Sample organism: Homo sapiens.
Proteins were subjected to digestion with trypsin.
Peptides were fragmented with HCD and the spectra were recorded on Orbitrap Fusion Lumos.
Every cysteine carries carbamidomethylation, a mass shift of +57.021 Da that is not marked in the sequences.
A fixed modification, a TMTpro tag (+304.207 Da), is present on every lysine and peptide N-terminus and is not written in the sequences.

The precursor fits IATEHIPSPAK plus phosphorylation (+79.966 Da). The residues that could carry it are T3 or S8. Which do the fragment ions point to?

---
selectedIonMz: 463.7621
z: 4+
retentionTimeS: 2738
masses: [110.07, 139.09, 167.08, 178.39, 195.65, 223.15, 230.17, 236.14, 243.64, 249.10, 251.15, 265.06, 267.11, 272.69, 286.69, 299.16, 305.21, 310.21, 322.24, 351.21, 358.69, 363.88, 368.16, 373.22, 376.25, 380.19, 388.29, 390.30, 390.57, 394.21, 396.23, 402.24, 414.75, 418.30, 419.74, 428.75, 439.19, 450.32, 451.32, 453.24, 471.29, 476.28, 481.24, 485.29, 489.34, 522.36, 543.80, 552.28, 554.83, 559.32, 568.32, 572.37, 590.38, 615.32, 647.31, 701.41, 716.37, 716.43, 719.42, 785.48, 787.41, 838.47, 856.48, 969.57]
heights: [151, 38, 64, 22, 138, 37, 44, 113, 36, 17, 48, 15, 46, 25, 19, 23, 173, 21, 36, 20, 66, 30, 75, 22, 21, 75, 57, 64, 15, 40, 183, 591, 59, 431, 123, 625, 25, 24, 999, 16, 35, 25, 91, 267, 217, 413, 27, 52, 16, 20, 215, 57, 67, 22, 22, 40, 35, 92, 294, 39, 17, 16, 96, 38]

The ion evidence from b5 2+ at 428.75, b6 2+ at 485.29 and b4 at 719.42 matches a modified S8 and not a modification on T3. The modified site is S8, giving IATEHIPS(ph)PAK.

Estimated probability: 99%
What each peak is:
| m/z | ion |
|---|---|
| 451.32 | y1 |
| 522.36 | y2 |
| 310.21 | y3 2+ |
| 418.30 | b1 |
| 489.34 | b2 |
| 590.38 | b3 |
| 719.42 | b4 |
| 856.48 | b5 |
| 428.75 | b5 2+ |
| 969.57 | b6 |
| 485.29 | b6 2+ |
| 785.48 | y5-H3PO4 |
| 572.37 | b3-H2O |
| 701.41 | b4-H2O |
| 838.47 | b5-H2O |
| 419.74 | b5-H2O 2+ |
| 476.28 | b6-H2O 2+ |
| 568.32 | b8-H3PO4 2+ |
| 390.30 | a1 |
| 223.15 | int. HI-CO |
| 249.10 | int. EH-H2O |
| 251.15 | int. HI |
| 265.06 | int. PS(ph) |
| 267.11 | int. EH |
| 368.16 | int. TEH |
| 380.19 | int. EHI |
| 439.19 | int. ATEH |
| 481.24 | int. TEHI |
| 110.07 | imm. H |
| 305.21 | intact tag |